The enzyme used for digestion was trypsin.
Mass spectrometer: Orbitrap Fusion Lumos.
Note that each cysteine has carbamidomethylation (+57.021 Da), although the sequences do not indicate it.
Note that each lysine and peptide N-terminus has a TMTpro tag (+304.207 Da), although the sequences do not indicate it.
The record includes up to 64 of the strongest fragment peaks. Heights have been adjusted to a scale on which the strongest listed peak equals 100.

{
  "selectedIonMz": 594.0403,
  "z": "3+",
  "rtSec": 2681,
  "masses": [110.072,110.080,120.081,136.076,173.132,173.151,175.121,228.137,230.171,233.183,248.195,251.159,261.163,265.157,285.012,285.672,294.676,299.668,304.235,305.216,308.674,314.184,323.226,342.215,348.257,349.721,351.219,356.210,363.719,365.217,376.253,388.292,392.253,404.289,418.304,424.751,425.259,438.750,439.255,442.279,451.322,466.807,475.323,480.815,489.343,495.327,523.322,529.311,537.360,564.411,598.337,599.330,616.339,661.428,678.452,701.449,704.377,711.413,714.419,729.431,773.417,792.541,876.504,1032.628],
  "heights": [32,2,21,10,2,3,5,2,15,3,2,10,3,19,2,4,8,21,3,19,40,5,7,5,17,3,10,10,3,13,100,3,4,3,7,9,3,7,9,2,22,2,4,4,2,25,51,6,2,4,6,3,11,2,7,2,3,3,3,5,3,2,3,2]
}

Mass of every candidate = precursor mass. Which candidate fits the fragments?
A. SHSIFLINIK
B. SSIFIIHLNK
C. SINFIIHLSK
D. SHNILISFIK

The answer is A, SHSIFLINIK. Matches (b and y ions) = 12 for A, 3 for B, 2 for C and 5 for D.

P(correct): 99%
Marked peaks:
| m/z | ion |
|---|---|
| 451.322 | y1+ |
| 564.411 | y2+ |
| 678.452 | y3+ |
| 392.253 | b1+ |
| 529.311 | b2+ |
| 265.157 | b2++ |
| 616.339 | b3+ |
| 308.674 | b3++ |
| 729.431 | b4+ |
| 365.217 | b4++ |
| 876.504 | b5+ |
| 438.750 | b5++ |
| 661.428 | y3-NH3+ |
| 598.337 | b3-H2O+ |
| 299.668 | b3-H2O++ |
| 711.413 | b4-H2O+ |
| 356.210 | b4-H2O++ |
| 110.072 | imm H |
| 120.081 | imm F |
| 305.216 | cleaved tag |